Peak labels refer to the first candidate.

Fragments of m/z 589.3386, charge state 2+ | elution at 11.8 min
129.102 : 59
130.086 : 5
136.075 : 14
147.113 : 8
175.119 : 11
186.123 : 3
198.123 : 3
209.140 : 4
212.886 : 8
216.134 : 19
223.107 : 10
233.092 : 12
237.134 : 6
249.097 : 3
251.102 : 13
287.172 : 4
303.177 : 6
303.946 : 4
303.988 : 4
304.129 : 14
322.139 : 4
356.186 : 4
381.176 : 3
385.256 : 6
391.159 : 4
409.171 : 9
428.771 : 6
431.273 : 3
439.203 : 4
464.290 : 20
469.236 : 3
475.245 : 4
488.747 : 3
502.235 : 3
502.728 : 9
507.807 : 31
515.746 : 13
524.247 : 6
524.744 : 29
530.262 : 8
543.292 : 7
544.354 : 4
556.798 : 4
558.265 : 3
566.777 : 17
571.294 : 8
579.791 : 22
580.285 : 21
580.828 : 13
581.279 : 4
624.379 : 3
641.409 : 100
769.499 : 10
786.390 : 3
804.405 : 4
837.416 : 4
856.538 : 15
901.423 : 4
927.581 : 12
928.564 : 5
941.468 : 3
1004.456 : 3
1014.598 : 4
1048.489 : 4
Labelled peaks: y1+ (175.119), y3+ (303.177), y4+ (431.273), y5+ (544.354), y6+ (641.409), y7+ (769.499), y7++ (385.256), y8+ (856.538), y8++ (428.771), y9+ (927.581), y9++ (464.290), y10+ (1014.598), y10++ (507.807), b2+ (251.102), b3+ (322.139), b4+ (409.171), y6-NH3+ (624.379), b2-H2O+ (233.092), b3-H2O+ (304.129), b4-H2O+ (391.159), a2+ (223.107), a4+ (381.176), prec-NH3++ (580.828), int KG (186.123), int SK-H2O (198.123), int SK (216.134), int ASK (287.172), Y immonium (136.075)
ID: YSASKPLKGAR, confident, 99%
Elemental formula: C52H88N16O15; Matched intensity: 54%; Backbone bonds with an ion: 9 of 10; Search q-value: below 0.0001; Protein match: Adenosylhomocysteinase (AHCY, P23526); Residues: 39-49; Taxon: Homo sapiens; Observed mass: 1176.663 Da

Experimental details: Origin (species): Homo sapiens. Sample conditions: strain: RD cell line; EV-A71 strain H; material: cells; medium: DMEM with 2% FBS; treatment: EV-A71 infection + Pien Tze Huang; dose: 20 µg/mL Pien Tze Huang; MOI 0.01; time: 24 h. Peptides were produced with trypsin as the protease. Mass spectrometer Q Exactive HF, fragmentation HCD.